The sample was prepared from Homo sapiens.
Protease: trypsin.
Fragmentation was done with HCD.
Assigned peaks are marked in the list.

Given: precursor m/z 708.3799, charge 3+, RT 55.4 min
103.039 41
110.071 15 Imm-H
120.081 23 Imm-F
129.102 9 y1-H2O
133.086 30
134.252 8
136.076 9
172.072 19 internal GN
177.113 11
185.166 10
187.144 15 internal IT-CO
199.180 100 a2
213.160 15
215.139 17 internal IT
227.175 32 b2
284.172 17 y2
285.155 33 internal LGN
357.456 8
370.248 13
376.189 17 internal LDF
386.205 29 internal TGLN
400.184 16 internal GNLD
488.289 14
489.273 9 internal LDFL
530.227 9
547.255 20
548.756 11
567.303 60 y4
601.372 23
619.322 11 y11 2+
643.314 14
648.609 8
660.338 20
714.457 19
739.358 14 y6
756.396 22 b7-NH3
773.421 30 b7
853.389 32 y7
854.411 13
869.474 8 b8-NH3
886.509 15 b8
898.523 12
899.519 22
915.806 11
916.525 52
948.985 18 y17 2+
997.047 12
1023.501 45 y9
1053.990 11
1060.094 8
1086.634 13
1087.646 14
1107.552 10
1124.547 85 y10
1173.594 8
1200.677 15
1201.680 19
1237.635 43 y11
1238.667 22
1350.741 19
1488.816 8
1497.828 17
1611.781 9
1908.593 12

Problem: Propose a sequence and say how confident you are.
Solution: ILGNLDFLITGLNGDPWHK
Confidence in the match: 0.99

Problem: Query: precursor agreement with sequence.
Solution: Theoretical m/z 708.3810; mass error -1.5 ppm.